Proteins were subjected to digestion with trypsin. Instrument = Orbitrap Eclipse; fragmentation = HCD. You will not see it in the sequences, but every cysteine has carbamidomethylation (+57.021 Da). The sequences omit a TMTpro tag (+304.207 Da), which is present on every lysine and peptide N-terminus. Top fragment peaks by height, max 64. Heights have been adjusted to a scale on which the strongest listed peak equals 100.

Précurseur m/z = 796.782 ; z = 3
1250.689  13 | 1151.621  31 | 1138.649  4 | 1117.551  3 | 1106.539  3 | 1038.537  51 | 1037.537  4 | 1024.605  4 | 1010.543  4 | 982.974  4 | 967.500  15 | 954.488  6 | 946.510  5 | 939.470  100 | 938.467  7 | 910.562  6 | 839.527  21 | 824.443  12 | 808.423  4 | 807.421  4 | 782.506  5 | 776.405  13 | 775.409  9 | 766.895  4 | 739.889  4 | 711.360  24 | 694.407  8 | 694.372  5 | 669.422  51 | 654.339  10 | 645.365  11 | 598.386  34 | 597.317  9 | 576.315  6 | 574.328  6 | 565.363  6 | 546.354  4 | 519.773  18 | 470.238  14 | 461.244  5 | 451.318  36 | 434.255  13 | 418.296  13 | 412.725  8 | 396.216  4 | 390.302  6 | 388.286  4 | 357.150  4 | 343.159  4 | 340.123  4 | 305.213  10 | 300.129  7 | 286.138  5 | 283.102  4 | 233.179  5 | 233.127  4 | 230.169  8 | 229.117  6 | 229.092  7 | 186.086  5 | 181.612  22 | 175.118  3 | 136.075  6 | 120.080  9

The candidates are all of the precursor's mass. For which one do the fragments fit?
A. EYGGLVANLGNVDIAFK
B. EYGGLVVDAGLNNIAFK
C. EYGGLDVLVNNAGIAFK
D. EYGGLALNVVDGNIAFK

Best fit: C
b and y ion matches: 9 for A, 9 for B, 17 for C and 9 for D.

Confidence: 99%
Matched peaks: 451.32 is y1, 598.39 is y2, 669.42 is y3, 782.51 is y4, 839.53 is y5, 910.56 is y6, 1024.61 is y7, 1138.65 is y8, 434.26 is b1, 597.32 is b2, 654.34 is b3, 711.36 is b4, 824.44 is b5, 939.47 is b6, 1038.54 is b7, 1151.62 is b8, 1250.69 is b9, 1010.54 is a7, 186.09 is internal NA, 229.09 is internal NN, 229.12 is internal LD, 286.14 is internal GLD, 300.13 is internal NNA, 343.16 is internal GGLD, 357.15 is internal NNAG, 120.08 is imm F, 136.08 is imm Y, 305.21 is cleaved tag